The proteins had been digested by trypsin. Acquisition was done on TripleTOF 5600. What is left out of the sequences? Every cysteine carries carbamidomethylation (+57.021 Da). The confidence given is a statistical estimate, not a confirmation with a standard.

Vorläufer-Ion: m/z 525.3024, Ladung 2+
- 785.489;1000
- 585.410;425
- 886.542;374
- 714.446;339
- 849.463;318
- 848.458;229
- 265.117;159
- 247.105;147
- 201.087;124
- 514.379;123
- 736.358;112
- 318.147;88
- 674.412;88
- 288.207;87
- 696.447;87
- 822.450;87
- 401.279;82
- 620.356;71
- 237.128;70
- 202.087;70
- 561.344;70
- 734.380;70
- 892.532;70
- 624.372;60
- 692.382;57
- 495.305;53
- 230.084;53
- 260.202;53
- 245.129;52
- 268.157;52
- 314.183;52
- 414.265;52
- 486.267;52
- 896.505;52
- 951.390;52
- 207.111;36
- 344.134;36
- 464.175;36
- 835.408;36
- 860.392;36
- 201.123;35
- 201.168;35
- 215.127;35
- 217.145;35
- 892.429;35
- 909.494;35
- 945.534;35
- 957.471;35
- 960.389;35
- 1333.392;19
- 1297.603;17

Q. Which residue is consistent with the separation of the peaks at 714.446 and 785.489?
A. Delta = 71.043; match: alanine (A) (residue mass 71.037).

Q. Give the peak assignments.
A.
ion	m/z
internal AE	201.087
a2	237.128
b2-H2O	247.105
b2	265.117
y2	288.207
b3-H2O	318.147
y4	514.379
y5	585.410
y6-H2O	696.447
y6	714.446
y7	785.489
y8	886.542

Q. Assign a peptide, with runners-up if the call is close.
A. YTAEALLLR
Confidence in the match: 0.99

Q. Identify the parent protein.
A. Mitochondrial import receptor subunit TOM70 (LOC110524914, A0A8C7Q6S0), residues 302 to 310 (other genes whose proteins hold it: 3).